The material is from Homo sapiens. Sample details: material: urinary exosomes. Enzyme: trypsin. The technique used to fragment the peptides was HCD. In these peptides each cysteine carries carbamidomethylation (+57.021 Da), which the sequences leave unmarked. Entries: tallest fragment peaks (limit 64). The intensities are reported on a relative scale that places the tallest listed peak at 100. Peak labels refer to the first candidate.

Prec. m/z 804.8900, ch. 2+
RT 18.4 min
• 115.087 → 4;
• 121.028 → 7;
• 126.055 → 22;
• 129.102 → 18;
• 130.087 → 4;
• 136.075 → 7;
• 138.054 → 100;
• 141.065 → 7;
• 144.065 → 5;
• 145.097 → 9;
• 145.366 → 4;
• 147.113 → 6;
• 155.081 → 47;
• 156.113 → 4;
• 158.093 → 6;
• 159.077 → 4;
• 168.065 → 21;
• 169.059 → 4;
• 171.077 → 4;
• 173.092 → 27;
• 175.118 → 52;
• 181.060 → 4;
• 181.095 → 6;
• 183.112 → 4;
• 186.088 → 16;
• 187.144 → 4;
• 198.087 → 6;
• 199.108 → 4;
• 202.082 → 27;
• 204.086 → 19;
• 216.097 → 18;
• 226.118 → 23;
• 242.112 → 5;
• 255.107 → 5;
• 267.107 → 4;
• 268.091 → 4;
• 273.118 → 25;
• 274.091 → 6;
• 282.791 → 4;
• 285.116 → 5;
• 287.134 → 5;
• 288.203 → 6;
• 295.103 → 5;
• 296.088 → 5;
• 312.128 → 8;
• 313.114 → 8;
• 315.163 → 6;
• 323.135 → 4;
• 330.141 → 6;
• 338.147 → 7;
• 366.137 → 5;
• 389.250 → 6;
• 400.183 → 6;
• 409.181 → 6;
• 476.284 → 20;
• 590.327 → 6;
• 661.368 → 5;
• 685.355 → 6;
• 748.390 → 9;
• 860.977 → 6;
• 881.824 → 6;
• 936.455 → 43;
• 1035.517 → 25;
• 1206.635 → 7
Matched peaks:
145.097 → a_2
155.081 → b_2-18
158.093 → y_1-17
173.092 → b_2
175.118 → y_1
198.087 → internal GSA-18
216.097 → internal GSA
226.118 → b_3-18
255.107 → internal ANS-18
273.118 → internal ANS
287.134 → internal TAN
288.203 → y_2
312.128 → internal NSQ-18
315.163 → internal SQV
330.141 → internal NSQ
389.250 → y_3
476.284 → y_4
590.327 → y_5
661.368 → y_6
748.390 → y_7
936.455 → y_9
1035.517 → y_10
Putative peptide: ATANSQVMGSANSTLR picked at isotope +1 85%; else something unlisted 15%
Modified residues: none; Theoretical neutral mass: 1606.7733 Da; Matched intensity: 47%; Bonds covered: 10 of 15; Protein match: G-protein coupled receptor family C group 5 member C (GPRC5C, Q9NQ84); Precursor neutral mass: 1607.765 Da (M+1 peak)